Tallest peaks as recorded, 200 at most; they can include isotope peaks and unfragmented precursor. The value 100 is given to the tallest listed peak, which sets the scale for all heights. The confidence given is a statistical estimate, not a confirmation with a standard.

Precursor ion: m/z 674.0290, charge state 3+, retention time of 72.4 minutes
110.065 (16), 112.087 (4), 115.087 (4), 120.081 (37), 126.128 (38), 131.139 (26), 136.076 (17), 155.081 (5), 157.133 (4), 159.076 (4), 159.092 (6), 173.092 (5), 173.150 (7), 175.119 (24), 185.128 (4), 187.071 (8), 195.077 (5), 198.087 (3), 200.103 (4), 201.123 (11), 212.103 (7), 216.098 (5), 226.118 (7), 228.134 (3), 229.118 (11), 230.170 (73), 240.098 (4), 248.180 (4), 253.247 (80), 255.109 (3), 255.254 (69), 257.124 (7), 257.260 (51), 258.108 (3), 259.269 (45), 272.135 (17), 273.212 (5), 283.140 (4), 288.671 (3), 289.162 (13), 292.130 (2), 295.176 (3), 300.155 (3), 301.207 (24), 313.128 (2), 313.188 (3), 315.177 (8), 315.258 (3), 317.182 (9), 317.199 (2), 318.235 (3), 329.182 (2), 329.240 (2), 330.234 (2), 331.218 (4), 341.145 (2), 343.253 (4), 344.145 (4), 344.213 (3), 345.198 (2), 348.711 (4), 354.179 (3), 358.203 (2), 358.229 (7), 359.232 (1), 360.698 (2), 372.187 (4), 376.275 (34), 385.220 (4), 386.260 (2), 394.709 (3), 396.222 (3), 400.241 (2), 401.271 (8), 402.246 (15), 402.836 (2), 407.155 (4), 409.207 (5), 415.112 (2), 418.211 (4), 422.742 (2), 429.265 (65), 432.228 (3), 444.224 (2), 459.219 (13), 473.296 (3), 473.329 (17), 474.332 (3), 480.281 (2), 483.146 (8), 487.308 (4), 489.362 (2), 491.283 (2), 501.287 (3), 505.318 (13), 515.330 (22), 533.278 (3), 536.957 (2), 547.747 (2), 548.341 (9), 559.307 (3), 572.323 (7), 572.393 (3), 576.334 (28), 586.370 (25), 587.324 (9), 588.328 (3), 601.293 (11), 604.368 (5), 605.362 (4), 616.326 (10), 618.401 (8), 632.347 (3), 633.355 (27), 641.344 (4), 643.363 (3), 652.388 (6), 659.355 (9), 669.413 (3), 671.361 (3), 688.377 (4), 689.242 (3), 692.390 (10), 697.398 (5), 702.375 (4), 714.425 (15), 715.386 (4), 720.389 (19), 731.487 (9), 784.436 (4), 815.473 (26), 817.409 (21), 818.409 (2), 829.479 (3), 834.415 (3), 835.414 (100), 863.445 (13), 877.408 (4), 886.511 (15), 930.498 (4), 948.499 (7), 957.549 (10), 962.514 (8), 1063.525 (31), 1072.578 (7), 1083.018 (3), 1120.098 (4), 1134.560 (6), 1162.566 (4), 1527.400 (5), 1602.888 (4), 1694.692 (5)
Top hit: (+229.16)-AQFGSDLDAATQALLNR 0.99
Chemical formula: C84[13C]4H143N24[15N]O29
Precursor error: +3.1 ppm
Matched intensity: 54%
Cleavages seen: 16 of 16
Specificity: one end was not made by the enzyme
Residues whose order the peaks leave open: none
Assigned peaks: 112.087 (immonium R-NH3), 120.081 (immonium F), 126.128 (tag reporter), 131.139 (tag reporter), 155.081 (internal-AT-H2O), 157.133 (internal-AL-CO), 159.076 (internal-DA-CO), 173.092 (internal-AT), 175.119 (y1), 185.128 (internal-AL), 187.071 (internal-DA), 200.103 (internal-QA), 201.123 (internal-DL-CO), 228.134 (internal-LN), 229.118 (internal-DL), 230.170 (tag ion), 258.108 (internal-DAA), 272.135 (y2-NH3), 273.212 (a1), 289.162 (y2), 292.130 (internal-FGS), 300.155 (internal-LDA), 301.207 (b1), 313.188 (internal-QAL), 344.145 (internal-DLD), 372.187 (internal-AATQ), 385.220 (y3-NH3), 401.271 (a2), 402.246 (y3), 407.155 (internal-FGSD), 429.265 (b2), 515.330 (y4), 548.341 (a3), 559.307 (b3-NH3), 576.334 (b3), 586.370 (y5), 605.362 (a4), 616.326 (b4-NH3), 633.355 (b4), 692.390 (a5), 697.398 (y6-NH3), 702.375 (b5-H2O), 714.425 (y6), 720.389 (b5), 815.473 (y7), 817.409 (b6-H2O), 818.409 (b6-H2O iso1), 835.414 (b6), 886.511 (y8), 948.499 (b7), 957.549 (y9), 1063.525 (b8), 1072.578 (y10), 1134.560 (b9)

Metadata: Source organism: Lathyrus oleraceus subsp. oleraceus. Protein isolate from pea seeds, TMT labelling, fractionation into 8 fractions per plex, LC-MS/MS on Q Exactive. Experimental condition: material: seed protein isolate. Digestion of the proteins employed trypsin. The peptides were measured on Q Exactive.